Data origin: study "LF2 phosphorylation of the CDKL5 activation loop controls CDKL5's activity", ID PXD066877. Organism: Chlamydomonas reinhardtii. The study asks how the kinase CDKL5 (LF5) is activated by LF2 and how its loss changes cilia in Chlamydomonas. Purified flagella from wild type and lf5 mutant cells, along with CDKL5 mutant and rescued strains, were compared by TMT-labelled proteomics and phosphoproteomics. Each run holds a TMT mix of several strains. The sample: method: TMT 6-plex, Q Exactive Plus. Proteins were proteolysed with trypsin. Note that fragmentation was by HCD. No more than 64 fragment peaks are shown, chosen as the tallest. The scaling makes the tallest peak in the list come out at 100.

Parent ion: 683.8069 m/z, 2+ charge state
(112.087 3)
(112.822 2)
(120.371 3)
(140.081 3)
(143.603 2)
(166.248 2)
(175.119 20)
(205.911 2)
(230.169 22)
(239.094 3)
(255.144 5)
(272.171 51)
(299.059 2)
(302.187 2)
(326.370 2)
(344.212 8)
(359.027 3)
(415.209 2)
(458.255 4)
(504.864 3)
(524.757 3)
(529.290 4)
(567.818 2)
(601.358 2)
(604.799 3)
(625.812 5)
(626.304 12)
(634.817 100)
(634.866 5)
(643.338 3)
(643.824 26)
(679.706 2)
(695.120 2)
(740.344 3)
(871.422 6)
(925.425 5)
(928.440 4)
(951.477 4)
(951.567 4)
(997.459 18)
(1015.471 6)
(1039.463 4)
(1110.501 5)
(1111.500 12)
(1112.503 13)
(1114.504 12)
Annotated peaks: {"175.119": "y1 +R", "272.171": "y2 +P", "344.212": "b1 +[TMT6plex]-N", "458.255": "b3 +GG", "529.290": "b4 +A", "643.338": "b6 +GG", "871.422": "b10", "928.440": "b11 +G", "255.144": "y2-NH3", "925.425": "y13-H3PO4", "626.304": "b6-NH3", "740.344": "b8-NH3", "997.459": "b12-H3PO4", "634.817": "precursor-H3PO4^2", "112.087": "imm R-NH3", "230.169": "cleaved tag"}
Potential peptides: {"[TMT6plex]-NGGAGGGGGGGS[Phospho]PR": "99%"}
Modifications: a TMT 6/10/11-plex tag on the N-terminus and phosphorylation on S12
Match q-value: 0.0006
From protein: VIT domain-containing protein (CHLRE_06g297800v5, A0A2K3DQQ3)
Taxon: Chlamydomonas reinhardtii
Precursor neutral mass: 1365.599 Da
Order taken from the database: none